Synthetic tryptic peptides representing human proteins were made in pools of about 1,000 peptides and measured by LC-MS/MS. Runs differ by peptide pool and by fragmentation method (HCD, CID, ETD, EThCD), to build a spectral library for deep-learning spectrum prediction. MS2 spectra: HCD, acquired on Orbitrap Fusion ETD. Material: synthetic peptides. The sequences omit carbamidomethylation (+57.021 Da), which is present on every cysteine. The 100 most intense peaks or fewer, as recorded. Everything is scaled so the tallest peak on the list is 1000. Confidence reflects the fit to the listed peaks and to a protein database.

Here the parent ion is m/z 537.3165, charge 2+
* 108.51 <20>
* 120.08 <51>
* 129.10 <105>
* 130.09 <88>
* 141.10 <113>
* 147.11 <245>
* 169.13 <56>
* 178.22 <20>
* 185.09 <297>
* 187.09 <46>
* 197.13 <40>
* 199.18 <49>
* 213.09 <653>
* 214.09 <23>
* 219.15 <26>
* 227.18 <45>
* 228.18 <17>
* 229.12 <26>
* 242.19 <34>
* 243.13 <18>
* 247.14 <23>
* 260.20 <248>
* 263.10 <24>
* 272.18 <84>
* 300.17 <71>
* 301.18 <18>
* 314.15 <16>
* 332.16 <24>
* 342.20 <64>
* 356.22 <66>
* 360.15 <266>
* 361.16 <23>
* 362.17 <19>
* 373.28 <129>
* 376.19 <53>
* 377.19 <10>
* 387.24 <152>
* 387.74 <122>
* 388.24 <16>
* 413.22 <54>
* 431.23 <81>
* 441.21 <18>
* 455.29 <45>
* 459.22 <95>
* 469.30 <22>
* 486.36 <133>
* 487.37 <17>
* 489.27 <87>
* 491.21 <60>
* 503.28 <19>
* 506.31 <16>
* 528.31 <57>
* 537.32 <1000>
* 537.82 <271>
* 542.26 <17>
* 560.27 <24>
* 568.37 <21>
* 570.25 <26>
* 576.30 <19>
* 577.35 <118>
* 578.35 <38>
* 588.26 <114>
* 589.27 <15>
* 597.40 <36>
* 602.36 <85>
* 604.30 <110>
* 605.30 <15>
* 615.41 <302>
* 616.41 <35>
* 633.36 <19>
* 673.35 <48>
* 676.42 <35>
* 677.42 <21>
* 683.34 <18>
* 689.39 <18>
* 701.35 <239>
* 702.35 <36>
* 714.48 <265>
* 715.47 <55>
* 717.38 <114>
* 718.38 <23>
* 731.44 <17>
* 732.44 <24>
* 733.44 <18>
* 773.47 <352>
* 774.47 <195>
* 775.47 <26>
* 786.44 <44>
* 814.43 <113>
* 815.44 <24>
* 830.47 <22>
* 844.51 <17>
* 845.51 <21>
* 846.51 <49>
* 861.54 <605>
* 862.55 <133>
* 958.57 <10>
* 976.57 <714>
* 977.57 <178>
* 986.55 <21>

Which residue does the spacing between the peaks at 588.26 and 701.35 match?
Peak-to-peak difference 113.09; matches leucine or isoleucine (L/I), residue mass 113.08.

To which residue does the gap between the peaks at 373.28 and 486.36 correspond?
That is a gap of 113.08, so it matches leucine or isoleucine (L/I) (residue mass 113.08).

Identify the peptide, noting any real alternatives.
PDFVELLLK
How sure: very strong
Alternative assignments: none in contention

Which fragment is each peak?
immonium F 120.08 | y(1)-H2O 129.10 | y(1)-NH3 130.09 | y(1) 147.11 | a(2) 185.09 | int LL-CO 199.18 | b(2) 213.09 | b(2) iso1 214.09 | int FV-CO 219.15 | int LL 227.18 | int LL iso1 228.18 | int VE 229.12 | y(2)-H2O 242.19 | int EL 243.13 | int FV 247.14 | y(2) 260.20 | int DF 263.10 | a(3) 332.16 | int VEL 342.20 | int ELL 356.22 | b(3) 360.15 | b(3) iso1 361.16 | int DFV 362.17 | y(3) 373.28 | int FVE 376.19 | int FVE iso1 377.19 | a(4) 431.23 | b(4)-H2O 441.21 | int VELL 455.29 | b(4) 459.22 | int ELLL 469.30 | y(4) 486.36 | y(4) iso1 487.37 | int FVEL 489.27 | int DFVE 491.21 | precursor-H2O++ 528.31 | precursor++ 537.32 | precursor++ iso1 537.82 | a(5) 560.27 | b(5)-H2O 570.25 | b(5) 588.26 | b(5) iso1 589.27 | y(5)-H2O 597.40 | y(5) 615.41 | y(5) iso1 616.41 | a(6) 673.35 | b(6)-H2O 683.34 | b(6) 701.35 | b(6) iso1 702.35 | y(6) 714.48 | y(6) iso1 715.47 | a(7) 786.44 | b(7) 814.43 | b(7) iso1 815.44 | y(7)-NH3 844.51 | y(7) 861.54 | y(7) iso1 862.55 | y(8)-H2O 958.57 | y(8) 976.57 | y(8) iso1 977.57

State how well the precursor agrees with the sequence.
The theoretical m/z is 537.3157, which gives an error of +1.5 ppm.

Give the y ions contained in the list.
y1, y2, y3, y4, y5, y6, y7 and y8.

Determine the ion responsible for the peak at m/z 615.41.
The peak at m/z 615.41 is assigned to y(5), which represents the last 5 residues (ELLLK), charge 1+.

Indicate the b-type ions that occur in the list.
b2, b3, b4, b5, b6 and b7.